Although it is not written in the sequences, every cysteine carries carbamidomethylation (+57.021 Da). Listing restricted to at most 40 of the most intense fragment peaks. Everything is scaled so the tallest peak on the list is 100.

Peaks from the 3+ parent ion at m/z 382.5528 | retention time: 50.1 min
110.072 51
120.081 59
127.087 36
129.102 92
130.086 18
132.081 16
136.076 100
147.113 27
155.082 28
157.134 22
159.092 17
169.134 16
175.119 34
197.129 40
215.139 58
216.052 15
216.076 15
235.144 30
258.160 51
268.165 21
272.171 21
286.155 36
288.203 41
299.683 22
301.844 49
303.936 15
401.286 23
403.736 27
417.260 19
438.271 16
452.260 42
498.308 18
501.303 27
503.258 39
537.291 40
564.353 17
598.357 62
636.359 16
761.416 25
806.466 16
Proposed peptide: EIPGLVHQPR (prob. 95%)
Mods: none
Error: +1.1 ppm
Intensity explained: 28%
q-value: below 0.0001
Protein: Uncharacterized protein C1orf21 homolog (Q8K207)
Residues: 78-87
Taxon: Mus musculus
Stretches of unproven order: E1-I2, G4-L5, H7-Q8
Ions assigned: 175.119 y1, 272.171 y2, 537.291 y4, 636.359 y5, 806.466 y7, 403.736 y7²⁺, 452.260 y8²⁺, 301.844 y8³⁺, 215.139 a2, 268.165 IPG internal, 110.072 H immonium

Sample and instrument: Organism: Mus musculus. Recorded for this sample: genotype: wild type; health: healthy. Cleavage enzyme: trypsin. Note that the data were acquired on Q Exactive HF-X with HCD fragmentation.